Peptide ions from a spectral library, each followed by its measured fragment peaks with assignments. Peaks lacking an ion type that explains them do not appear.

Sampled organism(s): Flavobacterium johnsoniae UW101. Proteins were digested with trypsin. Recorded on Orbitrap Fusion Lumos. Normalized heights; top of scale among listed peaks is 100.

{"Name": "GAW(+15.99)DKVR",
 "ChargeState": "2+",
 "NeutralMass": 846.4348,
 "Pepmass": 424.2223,
 "peak_mz": [517.307,351.189,402.281,101.070,175.118,719.380,129.065,360.194,701.372,274.186,500.279,318.106,244.128,395.712,290.112,385.256,446.165,228.171,112.086],
 "h": [100,75,61,42,39,35,21,20,15,15,11,9,8,6,5,5,4,3,2],
 "ion": ["y4","y5-H2O²⁺","y3","a2","y1","y5","b2","y5²⁺","y5-H2O","y2","y4-NH3","int. W(+15.99)D","int. DK","y6²⁺","int. W(+15.99)D-CO","y3-NH3","b4","int. KV","imm R-NH3"]}
Estimated probability: 0.90

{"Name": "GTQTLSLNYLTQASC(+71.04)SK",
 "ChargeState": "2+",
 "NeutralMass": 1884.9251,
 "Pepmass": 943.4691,
 "peak_mz": [1385.673,1185.558,795.368,566.261,908.452,495.224,1071.512,1298.645,370.173,408.192,388.183,269.125,212.104,483.257,1498.747,694.321,234.145,230.113],
 "h": [100,86,77,63,56,56,53,45,45,44,38,30,27,25,24,23,19,18],
 "ion": ["y12","y10","y7","y5","y8","y4","y9","y11","b4-H2O","y3","b4","b3-H2O","int. TQ-H2O","b5-H2O","y13","y6","y2","int. TQ"]}
Estimated probability: 0.90